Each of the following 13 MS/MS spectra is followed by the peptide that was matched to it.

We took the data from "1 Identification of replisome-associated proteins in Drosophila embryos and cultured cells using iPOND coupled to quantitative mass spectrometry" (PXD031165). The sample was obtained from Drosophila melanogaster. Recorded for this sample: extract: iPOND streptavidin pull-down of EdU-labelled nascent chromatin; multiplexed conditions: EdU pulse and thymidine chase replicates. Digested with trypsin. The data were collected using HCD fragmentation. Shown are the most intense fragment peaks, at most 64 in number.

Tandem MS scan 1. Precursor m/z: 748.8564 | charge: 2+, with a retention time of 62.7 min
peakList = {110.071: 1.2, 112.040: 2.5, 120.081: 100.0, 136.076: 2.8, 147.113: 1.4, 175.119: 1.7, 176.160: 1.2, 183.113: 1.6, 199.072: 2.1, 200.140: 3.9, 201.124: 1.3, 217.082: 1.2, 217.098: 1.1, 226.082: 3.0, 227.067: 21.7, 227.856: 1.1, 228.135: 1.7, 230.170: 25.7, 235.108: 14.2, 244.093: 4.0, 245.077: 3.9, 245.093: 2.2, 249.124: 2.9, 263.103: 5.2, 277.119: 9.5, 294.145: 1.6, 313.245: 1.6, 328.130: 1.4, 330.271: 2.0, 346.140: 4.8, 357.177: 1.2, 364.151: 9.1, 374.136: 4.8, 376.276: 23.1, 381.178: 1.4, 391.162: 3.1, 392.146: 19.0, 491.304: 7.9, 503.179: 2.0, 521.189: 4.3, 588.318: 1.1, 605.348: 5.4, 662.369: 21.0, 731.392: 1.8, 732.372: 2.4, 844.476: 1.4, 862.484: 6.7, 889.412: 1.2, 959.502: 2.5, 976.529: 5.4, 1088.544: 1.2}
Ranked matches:
#1 (+42.01)-SDFENLSGNDK(+229.16): confident, 99%
Modified residues: acetylation on the N-terminus and a TMT 6/10/11-plex tag on K11; Precursor mass error: -0.7 ppm; Share of listed intensity explained: 91%; Cleavages seen: 8 of 10; Protein's organism: Drosophila melanogaster
Assigned peaks:
120.081,imm F
183.113,internal-LS-18
200.140,internal-NL-28
201.124,internal-LS
217.082,a2
226.082,internal-EN-18
227.067,b2-18
228.135,internal-NL
230.170,whole tag
235.108,internal-DF-28
244.093,internal-EN
245.077,b2
249.124,internal-FE-28
263.103,internal-DF
277.119,internal-FE
357.177,internal-ENL
364.151,a3
374.136,b3-18
376.276,y1
391.162,internal-FEN
392.146,b3
491.304,y2
503.179,b4-18
521.189,b4
588.318,y3-17
605.348,y3
662.369,y4
731.392,y5-18
732.372,y5-17
844.476,y6-18
862.484,y6
959.502,y7-17
976.529,y7
1088.544,y8-17

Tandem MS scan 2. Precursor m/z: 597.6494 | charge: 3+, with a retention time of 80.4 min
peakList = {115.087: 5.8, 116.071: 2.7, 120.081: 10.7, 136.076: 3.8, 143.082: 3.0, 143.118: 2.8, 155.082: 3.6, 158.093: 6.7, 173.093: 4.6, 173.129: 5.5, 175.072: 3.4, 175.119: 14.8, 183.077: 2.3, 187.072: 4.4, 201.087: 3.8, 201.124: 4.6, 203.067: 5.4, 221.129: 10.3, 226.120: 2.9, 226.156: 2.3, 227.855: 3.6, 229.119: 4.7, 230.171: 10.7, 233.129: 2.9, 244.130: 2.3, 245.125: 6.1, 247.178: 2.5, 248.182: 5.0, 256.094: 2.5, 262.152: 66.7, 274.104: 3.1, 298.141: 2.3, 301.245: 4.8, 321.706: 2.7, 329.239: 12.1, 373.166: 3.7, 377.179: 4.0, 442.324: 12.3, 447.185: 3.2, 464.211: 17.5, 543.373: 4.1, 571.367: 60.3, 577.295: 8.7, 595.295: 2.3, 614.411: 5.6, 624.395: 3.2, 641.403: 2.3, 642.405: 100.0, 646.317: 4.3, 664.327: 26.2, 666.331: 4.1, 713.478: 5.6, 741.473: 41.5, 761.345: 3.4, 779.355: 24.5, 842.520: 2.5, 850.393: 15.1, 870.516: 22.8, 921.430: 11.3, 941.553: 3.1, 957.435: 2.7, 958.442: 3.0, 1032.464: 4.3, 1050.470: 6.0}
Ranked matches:
#1 (+229.16)-VLEAVEAADSISDSR: confident, 99%
Modified residues: a TMT 6/10/11-plex tag on the N-terminus; Precursor mass error: +0.2 ppm; Share of listed intensity explained: 88%; Cleavages seen: 14 of 14; Protein's organism: Drosophila melanogaster
Assigned peaks:
115.087,internal-AA-28
143.082,internal-AA
158.093,y1-17
173.093,internal-EA-28
173.129,internal-SI-28
175.072,internal-DS-28
175.119,y1
183.077,internal-EA-18
187.072,internal-AD
201.087,internal-EA
201.124,internal-SI
203.067,internal-DS
229.119,internal-VE
230.171,whole tag
245.125,y2-17
256.094,internal-ADS-18
262.152,y2
274.104,internal-ADS
301.245,a1
329.239,b1
377.179,y3
442.324,b2
447.185,y4-17
464.211,y4
543.373,a3
571.367,b3
577.295,y5
614.411,a4
624.395,b4-18
642.405,b4
646.317,y6-18
664.327,y6
713.478,a5
741.473,b5
761.345,y7-18
779.355,y7
842.520,a6
850.393,y8
870.516,b6
921.430,y9
941.553,b7
1032.464,y10-18
1050.470,y10

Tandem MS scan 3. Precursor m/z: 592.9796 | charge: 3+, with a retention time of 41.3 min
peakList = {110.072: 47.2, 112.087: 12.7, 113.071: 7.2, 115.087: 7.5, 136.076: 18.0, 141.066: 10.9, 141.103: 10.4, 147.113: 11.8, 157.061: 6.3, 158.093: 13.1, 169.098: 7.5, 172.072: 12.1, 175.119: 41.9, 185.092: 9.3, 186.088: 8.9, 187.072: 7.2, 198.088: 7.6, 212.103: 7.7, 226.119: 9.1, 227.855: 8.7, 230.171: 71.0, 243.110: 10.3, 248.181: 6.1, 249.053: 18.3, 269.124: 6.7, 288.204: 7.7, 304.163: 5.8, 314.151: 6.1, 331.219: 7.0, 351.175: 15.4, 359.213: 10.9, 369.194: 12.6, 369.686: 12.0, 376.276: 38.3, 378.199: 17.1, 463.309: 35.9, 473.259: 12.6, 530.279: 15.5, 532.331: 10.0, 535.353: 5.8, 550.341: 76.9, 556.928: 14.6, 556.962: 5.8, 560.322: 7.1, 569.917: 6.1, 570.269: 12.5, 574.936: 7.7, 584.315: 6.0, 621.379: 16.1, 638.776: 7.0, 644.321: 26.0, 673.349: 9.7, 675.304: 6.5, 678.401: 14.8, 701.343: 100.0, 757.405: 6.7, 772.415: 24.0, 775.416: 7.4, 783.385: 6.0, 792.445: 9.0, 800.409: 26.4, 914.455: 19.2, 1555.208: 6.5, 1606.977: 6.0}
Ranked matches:
#1 (+229.16)-ENGNGVNANGASSK(+229.16): confident, 99%
Modified residues: a TMT 6/10/11-plex tag on the N-terminus and a TMT 6/10/11-plex tag on K14; Precursor mass error: +0.1 ppm; Share of listed intensity explained: 57%; Cleavages seen: 13 of 13; Protein's organism: Drosophila melanogaster
Assigned peaks:
158.093,internal-NA-28
172.072,internal-NG
186.088,internal-NA
230.171,whole tag
243.110,internal-ANG
331.219,a1
359.213,b1
376.276,y1
463.309,y2
473.259,b2
530.279,b3
532.331,y3-18
550.341,y3
621.379,y4
644.321,b4
673.349,a5
678.401,y5
701.343,b5
772.415,a6
775.416,y6-17
783.385,b6-17
792.445,y6
800.409,b6
914.455,b7

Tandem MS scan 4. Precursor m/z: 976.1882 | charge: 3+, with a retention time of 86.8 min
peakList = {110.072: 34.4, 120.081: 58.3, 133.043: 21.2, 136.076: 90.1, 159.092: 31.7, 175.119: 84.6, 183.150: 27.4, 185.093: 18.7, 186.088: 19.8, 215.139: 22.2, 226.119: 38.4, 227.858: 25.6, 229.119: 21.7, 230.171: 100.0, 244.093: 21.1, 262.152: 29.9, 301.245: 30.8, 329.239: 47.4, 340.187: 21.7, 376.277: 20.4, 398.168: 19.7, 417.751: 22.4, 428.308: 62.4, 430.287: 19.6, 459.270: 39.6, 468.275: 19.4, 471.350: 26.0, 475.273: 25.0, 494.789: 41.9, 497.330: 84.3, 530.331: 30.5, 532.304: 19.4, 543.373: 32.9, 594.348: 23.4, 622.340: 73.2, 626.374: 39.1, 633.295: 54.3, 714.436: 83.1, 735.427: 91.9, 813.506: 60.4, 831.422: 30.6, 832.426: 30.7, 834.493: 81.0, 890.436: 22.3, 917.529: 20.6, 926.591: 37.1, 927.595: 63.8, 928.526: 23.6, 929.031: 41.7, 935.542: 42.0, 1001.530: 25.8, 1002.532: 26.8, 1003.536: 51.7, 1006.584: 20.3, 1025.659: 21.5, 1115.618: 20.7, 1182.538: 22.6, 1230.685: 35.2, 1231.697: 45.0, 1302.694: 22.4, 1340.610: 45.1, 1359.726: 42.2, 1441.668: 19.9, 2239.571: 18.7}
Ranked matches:
#1 (+229.16)-TVLGNVLVC(+57.02)GNGDVGQLGLGEDILER: fairly confident, 90%
Modified residues: a TMT 6/10/11-plex tag on the N-terminus and carbamidomethylation on C9; Precursor mass error: -0.2 ppm; Share of listed intensity explained: 25%; Cleavages seen: 10 of 25; Protein's organism: Drosophila melanogaster
Assigned peaks:
133.043,imm C(cam)
175.119,y1
230.171,whole tag
430.287,b2
530.331,y4
543.373,b3
714.436,b5
813.506,b6
831.422,y7
832.426,y7 13C
926.591,b7
1001.530,y9
1002.532,y9 13C
1025.659,b8

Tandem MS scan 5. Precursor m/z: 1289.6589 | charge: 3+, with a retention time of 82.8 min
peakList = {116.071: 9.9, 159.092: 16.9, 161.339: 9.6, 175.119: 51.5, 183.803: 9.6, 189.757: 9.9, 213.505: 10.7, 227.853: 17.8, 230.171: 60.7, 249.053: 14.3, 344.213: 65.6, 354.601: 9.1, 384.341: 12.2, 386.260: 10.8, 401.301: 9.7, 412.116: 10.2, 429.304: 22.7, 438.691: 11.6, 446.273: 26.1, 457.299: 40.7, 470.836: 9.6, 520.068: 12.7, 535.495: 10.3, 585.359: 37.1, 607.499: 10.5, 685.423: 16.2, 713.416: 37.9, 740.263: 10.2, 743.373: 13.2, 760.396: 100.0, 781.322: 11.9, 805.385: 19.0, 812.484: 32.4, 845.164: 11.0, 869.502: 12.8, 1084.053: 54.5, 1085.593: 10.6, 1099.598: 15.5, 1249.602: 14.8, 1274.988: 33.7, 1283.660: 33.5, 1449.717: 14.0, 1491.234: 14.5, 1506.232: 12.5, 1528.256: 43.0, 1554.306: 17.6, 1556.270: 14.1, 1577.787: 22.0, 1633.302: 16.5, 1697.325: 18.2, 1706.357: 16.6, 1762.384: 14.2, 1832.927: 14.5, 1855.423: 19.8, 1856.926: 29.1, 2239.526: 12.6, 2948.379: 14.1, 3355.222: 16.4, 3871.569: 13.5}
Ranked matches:
#1 (+229.16)-NIQQVGGTLTTWGDRELVGYTVTTTADNAETGLR: fairly confident, 90%
Modified residues: a TMT 6/10/11-plex tag on the N-terminus; Precursor mass error: -2.6 ppm; Share of listed intensity explained: 64%; Cleavages seen: 13 of 33; Protein's organism: Drosophila melanogaster
Assigned peaks:
159.092,imm W
175.119,y1
230.171,whole tag
344.213,b1
429.304,a2
446.273,y4
457.299,b2
585.359,b3
685.423,a4
713.416,b4
743.373,y7-17
760.396,y7
812.484,b5
869.502,b6
1084.053,y20^2+
1099.598,b18^2+
1249.602,y12
1283.660,precursor-18^3+
1449.717,y14
1491.234,y28-17^2+
1528.256,y29^2+
1554.306,b27^2+
1577.787,y30^2+
1633.302,y31-17^2+
1697.325,y32-17^2+
1762.384,y33^2+

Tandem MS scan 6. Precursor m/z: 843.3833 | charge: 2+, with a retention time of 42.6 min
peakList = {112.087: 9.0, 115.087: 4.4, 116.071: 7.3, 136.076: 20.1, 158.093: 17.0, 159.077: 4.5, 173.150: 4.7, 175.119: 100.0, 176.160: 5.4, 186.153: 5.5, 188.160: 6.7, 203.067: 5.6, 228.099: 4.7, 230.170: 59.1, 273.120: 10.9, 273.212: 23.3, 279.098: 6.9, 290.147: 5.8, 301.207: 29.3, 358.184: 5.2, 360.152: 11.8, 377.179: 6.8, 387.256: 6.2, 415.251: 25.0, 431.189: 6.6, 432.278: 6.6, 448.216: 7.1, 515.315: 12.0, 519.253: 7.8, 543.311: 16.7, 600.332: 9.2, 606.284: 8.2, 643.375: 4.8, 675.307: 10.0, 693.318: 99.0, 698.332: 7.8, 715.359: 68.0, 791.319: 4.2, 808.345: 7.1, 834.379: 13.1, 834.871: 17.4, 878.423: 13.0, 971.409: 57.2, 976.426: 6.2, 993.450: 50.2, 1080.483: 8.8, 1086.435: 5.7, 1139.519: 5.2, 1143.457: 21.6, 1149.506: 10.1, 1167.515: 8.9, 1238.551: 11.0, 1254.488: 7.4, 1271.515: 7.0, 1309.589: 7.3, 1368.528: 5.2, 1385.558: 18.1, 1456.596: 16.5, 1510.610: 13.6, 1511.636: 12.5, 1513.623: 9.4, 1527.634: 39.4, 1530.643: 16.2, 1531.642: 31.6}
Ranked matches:
#1 (+229.16)-ANQGDYDSSAASDR: confident, 99%
Modified residues: a TMT 6/10/11-plex tag on the N-terminus; Precursor mass error: +1.7 ppm; Share of listed intensity explained: 83%; Cleavages seen: 13 of 13; Protein's organism: Drosophila melanogaster
Assigned peaks:
112.087,imm R-17
136.076,imm Y
158.093,y1-17
159.077,internal-SA
175.119,y1
203.067,internal-DS
230.170,whole tag
273.120,y2-17
273.212,a1
279.098,internal-DY
290.147,y2
301.207,b1
360.152,y3-17
377.179,y3
387.256,a2
415.251,b2
431.189,y4-17
448.216,y4
515.315,a3
519.253,y5
543.311,b3
600.332,b4
606.284,y6
675.307,y7-18
693.318,y7
698.332,b5-17
715.359,b5
791.319,y8-17
808.345,y8
834.379,precursor-18^2+
834.871,precursor-17^2+
878.423,b6
971.409,y9
976.426,b7-17
993.450,b7
1080.483,b8
1086.435,y10
1139.519,a9
1143.457,y11
1149.506,b9-18
1167.515,b9
1238.551,b10
1254.488,y12-17
1271.515,y12
1309.589,b11
1368.528,y13-17
1385.558,y13
1511.636,b13

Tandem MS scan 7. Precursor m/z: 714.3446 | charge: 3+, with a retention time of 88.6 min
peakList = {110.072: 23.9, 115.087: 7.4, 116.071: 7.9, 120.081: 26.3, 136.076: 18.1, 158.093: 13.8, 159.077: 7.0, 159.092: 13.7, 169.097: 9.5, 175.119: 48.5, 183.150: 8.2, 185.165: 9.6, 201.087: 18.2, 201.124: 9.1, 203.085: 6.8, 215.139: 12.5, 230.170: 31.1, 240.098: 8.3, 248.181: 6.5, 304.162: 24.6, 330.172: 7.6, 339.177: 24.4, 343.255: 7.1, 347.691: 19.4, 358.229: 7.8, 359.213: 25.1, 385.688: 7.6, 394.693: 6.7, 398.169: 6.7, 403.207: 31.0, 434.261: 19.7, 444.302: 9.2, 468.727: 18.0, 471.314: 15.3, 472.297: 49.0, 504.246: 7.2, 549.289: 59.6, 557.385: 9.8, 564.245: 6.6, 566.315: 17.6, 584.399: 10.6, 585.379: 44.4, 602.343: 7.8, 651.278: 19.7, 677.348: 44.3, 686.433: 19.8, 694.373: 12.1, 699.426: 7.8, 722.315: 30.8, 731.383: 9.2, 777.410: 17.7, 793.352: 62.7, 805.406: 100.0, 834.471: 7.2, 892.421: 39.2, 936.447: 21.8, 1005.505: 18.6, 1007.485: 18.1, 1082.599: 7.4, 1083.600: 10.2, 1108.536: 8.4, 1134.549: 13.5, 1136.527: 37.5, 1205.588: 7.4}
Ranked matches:
#1 (+229.16)-GFDQQMAELVAASMEER: confident, 99%
Modified residues: a TMT 6/10/11-plex tag on the N-terminus; Precursor mass error: -0.6 ppm; Share of listed intensity explained: 56%; Cleavages seen: 14 of 16; Protein's organism: Drosophila melanogaster
Assigned peaks:
120.081,imm F
158.093,y1-17
159.077,internal-AS
175.119,y1
201.087,internal-AE
203.085,internal-MA
230.170,whole tag
304.162,y2
434.261,b2
549.289,b3
564.245,y4
651.278,y5
677.348,b4
722.315,y6
777.410,a5
793.352,y7
805.406,b5
892.421,y8
936.447,b6
1005.505,y9
1007.485,b7
1108.536,a8
1134.549,y10
1136.527,b8
1205.588,y11

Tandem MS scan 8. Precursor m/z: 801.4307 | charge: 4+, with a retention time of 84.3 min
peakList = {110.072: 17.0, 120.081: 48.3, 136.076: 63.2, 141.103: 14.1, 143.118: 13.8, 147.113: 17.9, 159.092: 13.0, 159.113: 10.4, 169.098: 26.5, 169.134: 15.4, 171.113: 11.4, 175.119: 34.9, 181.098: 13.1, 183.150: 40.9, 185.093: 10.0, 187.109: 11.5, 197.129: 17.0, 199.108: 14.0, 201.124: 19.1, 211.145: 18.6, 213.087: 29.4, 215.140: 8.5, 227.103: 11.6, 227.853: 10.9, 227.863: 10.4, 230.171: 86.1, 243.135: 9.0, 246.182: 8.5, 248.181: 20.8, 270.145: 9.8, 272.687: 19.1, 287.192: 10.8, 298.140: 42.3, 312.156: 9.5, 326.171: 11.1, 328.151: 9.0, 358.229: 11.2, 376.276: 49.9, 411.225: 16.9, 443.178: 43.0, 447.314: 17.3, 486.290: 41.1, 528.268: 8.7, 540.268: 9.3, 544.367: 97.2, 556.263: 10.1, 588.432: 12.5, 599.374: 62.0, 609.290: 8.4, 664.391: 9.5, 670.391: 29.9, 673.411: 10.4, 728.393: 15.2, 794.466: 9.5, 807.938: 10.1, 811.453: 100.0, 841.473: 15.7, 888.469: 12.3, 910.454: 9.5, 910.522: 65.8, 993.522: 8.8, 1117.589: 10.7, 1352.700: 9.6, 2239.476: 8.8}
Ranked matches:
#1 (+229.16)-GAQLPDVPTEDLPIPAEIESVEEPAK(+229.16): fairly confident, 90%
Modified residues: a TMT 6/10/11-plex tag on the N-terminus and a TMT 6/10/11-plex tag on K26; Precursor mass error: -3.9 ppm; Share of listed intensity explained: 51%; Cleavages seen: 12 of 25
Assigned peaks:
230.171,whole tag
272.687,y3^2+
287.192,b1
298.140,internal-PAE
312.156,internal-PDV
326.171,internal-LPD
328.151,internal-PTE
358.229,b2
376.276,y1
411.225,internal-IPAE
443.178,internal-PTED
447.314,y2
486.290,b3
540.268,internal-PAEIE
544.367,y3
556.263,internal-PTEDL
599.374,b4
673.411,y4
811.453,b6
910.522,b7
1117.589,y8
1352.700,b11

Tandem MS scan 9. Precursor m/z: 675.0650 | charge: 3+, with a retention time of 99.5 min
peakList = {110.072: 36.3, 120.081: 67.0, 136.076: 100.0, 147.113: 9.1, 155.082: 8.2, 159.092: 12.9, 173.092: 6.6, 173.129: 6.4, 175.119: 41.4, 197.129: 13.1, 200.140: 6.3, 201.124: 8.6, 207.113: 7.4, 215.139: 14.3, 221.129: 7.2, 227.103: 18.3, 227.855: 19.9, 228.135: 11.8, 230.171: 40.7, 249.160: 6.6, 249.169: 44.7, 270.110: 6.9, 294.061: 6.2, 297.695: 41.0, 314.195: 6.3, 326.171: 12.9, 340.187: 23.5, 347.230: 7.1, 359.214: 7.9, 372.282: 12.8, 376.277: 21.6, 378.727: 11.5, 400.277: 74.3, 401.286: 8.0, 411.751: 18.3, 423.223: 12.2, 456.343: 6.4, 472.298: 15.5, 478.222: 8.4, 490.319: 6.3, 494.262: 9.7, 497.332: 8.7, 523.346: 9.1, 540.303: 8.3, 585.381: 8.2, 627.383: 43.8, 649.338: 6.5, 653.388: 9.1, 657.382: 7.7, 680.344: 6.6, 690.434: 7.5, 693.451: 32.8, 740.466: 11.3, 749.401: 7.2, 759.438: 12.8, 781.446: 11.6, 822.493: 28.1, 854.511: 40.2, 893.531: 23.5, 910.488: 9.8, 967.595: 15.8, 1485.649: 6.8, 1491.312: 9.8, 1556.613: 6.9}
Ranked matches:
#1 (+229.16)-GLPPVEAYLNIPELIR: confident, 99%
Modified residues: a TMT 6/10/11-plex tag on the N-terminus; Precursor mass error: +0.7 ppm; Share of listed intensity explained: 48%; Cleavages seen: 11 of 15; Protein's organism: Drosophila melanogaster
Assigned peaks:
136.076,imm Y
175.119,y1
230.171,whole tag
314.195,y5^2+
326.171,internal-PVE
340.187,internal-IPE
372.282,a2
400.277,b2
401.286,y3
423.223,internal-PPVE
494.262,internal-PPVEA
497.332,b3
627.383,y5
693.451,b5
740.466,y6
822.493,b6
854.511,y7
893.531,b7
967.595,y8

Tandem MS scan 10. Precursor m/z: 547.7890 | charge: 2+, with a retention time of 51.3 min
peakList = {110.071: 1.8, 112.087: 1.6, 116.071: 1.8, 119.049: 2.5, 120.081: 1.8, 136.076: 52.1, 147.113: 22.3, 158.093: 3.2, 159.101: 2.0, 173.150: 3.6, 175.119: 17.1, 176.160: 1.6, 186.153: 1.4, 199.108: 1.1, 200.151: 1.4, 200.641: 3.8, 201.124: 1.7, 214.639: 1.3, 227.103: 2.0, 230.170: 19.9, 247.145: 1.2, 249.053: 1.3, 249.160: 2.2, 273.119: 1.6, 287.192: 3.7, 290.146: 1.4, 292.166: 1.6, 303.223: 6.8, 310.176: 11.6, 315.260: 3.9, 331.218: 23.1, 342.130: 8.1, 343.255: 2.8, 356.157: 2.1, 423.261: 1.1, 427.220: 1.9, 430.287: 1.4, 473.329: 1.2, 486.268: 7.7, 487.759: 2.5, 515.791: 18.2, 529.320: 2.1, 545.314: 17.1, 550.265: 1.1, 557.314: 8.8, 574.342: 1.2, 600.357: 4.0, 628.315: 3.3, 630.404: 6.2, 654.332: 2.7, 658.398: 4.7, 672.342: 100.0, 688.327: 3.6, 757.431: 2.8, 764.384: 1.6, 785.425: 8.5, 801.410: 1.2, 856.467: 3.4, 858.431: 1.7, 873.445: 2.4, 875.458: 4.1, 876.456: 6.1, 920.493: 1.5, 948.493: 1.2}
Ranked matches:
#1 (+229.16)-ISDIM(+15.99)DR: fairly confident, 90%
Modified residues: a TMT 6/10/11-plex tag on the N-terminus and oxidation on M5; Precursor mass error: -0.6 ppm; Share of listed intensity explained: 26%; Cleavages seen: 6 of 6; Protein's organism: Drosophila melanogaster
Assigned peaks:
112.087,imm R-17
158.093,y1-17
175.119,y1
230.170,whole tag
273.119,y2-17
290.146,y2
315.260,a1
343.255,b1
430.287,b2
486.268,y4-64
515.791,precursor-64^2+
545.314,b3
550.265,y4
630.404,a4
658.398,b4
688.327,y6-64
856.467,b6-64

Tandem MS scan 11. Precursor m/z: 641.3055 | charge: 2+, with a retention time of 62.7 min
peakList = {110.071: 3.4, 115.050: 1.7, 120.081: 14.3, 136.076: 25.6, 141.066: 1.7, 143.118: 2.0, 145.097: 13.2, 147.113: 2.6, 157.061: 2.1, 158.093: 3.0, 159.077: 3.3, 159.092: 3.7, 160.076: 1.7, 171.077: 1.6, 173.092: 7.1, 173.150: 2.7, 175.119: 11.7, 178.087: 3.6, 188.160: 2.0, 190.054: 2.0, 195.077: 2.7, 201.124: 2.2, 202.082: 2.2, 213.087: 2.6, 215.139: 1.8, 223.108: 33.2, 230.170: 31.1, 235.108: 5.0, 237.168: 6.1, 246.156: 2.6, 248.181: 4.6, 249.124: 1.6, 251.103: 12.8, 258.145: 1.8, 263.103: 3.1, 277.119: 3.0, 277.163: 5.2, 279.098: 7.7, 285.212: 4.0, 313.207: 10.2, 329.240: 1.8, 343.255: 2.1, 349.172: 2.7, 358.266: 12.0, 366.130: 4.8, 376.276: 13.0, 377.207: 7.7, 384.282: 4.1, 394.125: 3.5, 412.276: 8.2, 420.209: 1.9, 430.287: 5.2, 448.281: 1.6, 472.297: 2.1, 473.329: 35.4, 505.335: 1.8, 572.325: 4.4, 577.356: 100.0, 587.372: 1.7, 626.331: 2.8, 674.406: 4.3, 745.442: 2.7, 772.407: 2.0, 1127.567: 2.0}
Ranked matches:
#1 (+229.16)-LEEMEMDR: fairly confident, 90%
Modified residues: a TMT 6/10/11-plex tag on the N-terminus; Precursor mass error: +1.6 ppm; Share of listed intensity explained: 10%; Cleavages seen: 3 of 7
Assigned peaks:
158.093,y1-17
175.119,y1
230.170,whole tag
343.255,b1
472.297,b2

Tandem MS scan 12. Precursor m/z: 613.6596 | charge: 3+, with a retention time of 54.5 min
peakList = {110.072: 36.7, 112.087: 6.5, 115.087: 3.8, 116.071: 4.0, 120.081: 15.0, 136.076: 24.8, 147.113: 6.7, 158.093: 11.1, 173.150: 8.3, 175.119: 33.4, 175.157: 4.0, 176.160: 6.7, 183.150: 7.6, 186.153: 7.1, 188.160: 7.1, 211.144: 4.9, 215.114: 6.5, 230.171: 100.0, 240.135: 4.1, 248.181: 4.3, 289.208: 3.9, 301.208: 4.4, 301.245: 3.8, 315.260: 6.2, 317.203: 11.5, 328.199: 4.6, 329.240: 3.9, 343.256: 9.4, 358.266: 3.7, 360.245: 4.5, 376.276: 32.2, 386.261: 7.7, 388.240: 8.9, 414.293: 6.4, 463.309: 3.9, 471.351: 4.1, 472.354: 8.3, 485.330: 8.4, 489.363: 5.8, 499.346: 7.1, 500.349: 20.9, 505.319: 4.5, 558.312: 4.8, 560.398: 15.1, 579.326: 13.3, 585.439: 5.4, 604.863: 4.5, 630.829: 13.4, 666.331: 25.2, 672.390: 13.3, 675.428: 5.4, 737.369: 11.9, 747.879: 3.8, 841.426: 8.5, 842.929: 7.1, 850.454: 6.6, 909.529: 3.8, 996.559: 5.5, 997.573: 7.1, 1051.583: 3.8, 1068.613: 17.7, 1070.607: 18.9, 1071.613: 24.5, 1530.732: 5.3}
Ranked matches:
#1 (+229.16)-EEGK(+229.16)ENDFSLGR: fairly confident, 90%
Modified residues: a TMT 6/10/11-plex tag on the N-terminus and a TMT 6/10/11-plex tag on K4; Precursor mass error: -0.3 ppm; Share of listed intensity explained: 30%; Cleavages seen: 3 of 11
Assigned peaks:
112.087,imm R-17
120.081,imm F
158.093,y1-17
175.119,y1
215.114,y2-17
230.171,whole tag
328.199,y3-17
579.326,y5
630.829,b7^2+
747.879,b9^2+

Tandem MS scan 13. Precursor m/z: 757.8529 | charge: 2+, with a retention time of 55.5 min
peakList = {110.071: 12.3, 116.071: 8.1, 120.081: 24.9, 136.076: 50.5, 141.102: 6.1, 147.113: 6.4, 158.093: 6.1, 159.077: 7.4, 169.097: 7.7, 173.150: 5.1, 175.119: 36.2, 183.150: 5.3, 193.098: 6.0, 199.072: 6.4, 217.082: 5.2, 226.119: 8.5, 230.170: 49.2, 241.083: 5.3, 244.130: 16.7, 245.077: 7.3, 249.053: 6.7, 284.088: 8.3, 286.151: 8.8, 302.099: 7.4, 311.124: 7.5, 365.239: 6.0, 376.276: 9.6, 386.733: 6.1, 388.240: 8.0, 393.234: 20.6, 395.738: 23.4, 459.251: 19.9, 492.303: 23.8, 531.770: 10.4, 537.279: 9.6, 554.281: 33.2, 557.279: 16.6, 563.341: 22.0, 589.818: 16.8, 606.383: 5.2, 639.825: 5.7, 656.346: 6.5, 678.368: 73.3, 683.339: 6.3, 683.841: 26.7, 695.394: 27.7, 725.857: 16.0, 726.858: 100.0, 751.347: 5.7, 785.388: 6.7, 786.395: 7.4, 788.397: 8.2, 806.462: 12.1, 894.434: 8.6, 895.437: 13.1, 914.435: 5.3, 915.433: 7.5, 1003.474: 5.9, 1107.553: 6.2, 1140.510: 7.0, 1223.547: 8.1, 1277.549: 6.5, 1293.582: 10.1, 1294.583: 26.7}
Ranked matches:
#1 (+229.16)-M(+15.99)EDVEESFQR: fairly confident, 90%
Modified residues: a TMT 6/10/11-plex tag on the N-terminus and oxidation on M1; Precursor mass error: -0.6 ppm; Share of listed intensity explained: 20%; Cleavages seen: 3 of 9; Protein's organism: Drosophila melanogaster
Assigned peaks:
120.081,imm F
158.093,y1-17
175.119,y1
230.170,whole tag
286.151,y2-17
537.279,y4
557.279,b3-64
656.346,b4-64
725.857,precursor-64^2+
785.388,b5-64
894.434,y7
914.435,b6-64